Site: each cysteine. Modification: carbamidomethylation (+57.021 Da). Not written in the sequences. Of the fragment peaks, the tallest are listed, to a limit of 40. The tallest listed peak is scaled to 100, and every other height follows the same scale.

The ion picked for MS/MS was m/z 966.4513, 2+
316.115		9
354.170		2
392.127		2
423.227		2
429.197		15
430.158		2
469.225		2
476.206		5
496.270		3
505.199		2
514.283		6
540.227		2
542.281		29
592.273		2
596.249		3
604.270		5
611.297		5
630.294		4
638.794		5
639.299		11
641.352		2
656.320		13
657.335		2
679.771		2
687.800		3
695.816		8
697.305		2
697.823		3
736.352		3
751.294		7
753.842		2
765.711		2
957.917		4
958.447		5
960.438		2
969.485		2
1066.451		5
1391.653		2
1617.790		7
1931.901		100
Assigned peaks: 316.115 = b3, 429.197 = b4, 430.158 = internal QDAD, 476.206 = y4, 514.283 = a5, 542.281 = b5, 604.270 = y5, 630.294 = y11-NH3^2+, 638.794 = y11^2+, 639.299 = b6-NH3, 656.320 = b6, 695.816 = y12^2+, 736.352 = b7-NH3, 751.294 = y6, 1066.451 = y9, 1931.901 = precursor
Putative IDs:
  GEELINPISDLM(+15.99)QDADR (99%)
Formula: C79H130N22O32S; Calculated monoisotopic mass: 1930.8942 Da; Intensity explained: 77%; Bond coverage: 8 of 16; Protein: Nicotinamidase (PNC1, P53184); Position in protein: 25-41; Taxon: Saccharomyces cerevisiae; Observed mass: 1930.888 Da

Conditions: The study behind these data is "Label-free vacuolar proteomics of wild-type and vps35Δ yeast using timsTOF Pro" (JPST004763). Sample species: Saccharomyces cerevisiae. Sample conditions: strain: BY4741; material: isolated vacuoles; genotype: wild type; time: stationary phase. The digestion used trypsin. Measured on timsTOF Pro.